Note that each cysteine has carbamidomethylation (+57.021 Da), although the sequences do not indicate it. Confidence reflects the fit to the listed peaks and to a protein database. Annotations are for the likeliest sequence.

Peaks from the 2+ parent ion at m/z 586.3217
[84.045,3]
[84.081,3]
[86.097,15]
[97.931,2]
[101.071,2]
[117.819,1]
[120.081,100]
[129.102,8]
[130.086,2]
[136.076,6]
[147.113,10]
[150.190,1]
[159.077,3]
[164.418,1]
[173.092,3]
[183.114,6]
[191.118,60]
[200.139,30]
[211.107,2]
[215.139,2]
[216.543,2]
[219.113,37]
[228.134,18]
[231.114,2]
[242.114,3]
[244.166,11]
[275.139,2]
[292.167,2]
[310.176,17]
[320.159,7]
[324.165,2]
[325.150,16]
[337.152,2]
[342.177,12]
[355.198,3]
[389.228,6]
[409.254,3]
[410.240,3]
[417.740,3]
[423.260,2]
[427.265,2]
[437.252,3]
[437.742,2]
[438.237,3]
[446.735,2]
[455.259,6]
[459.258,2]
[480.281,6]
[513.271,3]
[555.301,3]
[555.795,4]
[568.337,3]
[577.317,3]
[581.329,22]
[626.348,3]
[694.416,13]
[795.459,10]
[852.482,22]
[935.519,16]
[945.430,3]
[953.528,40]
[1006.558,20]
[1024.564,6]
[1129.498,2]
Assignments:
m/z 147.11: y1 +K
m/z 310.18: y2 +Y
m/z 423.26: y3 +I
m/z 480.28: y4 +G
m/z 581.33: y5 +T
m/z 694.42: y6 +I
m/z 795.46: y7 +T
m/z 852.48: y8 +G
m/z 953.53: y9 +T
m/z 1024.56: y10 +A
m/z 219.11: b2 +FA
m/z 320.16: b3 +T
m/z 129.10: y1-H2O
m/z 130.09: y1-NH3
m/z 389.23: y7-H2O^2
m/z 417.74: y8-H2O^2
m/z 935.52: y9-H2O
m/z 1006.56: y10-H2O
m/z 191.12: a2
m/z 292.17: a3
m/z 577.32: precursor-H2O^2
m/z 159.08: int(TG)
m/z 173.09: int(AT)
m/z 215.14: int(TI)
m/z 84.08: immonium K-NH3
m/z 86.10: immonium L/I
m/z 120.08: immonium F
m/z 136.08: immonium Y
Possible sequences:
  FATGTITGIYK - 0.99
Elemental formula: C55H86N12O16
Calculated mass: 1170.6285 Da
Error: +0.3 ppm
Bond coverage: 10 of 10
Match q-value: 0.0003
Protein match: Chitin-binding type-4 domain-containing protein (NEMVEDRAFT_v1g209103, A7SA41)
Location: 94-104
Measured neutral mass: 1170.629 Da

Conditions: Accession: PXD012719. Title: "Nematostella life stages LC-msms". Material from Nematostella vectensis was analysed. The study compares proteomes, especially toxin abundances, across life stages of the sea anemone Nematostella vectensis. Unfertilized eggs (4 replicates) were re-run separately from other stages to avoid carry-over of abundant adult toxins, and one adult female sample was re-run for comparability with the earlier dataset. The protease here was trypsin. What were the spectra measured on? Q Exactive. These are deconvoluted peaks, so an ion of higher charge, the precursor included, can appear at its 1+ m/z.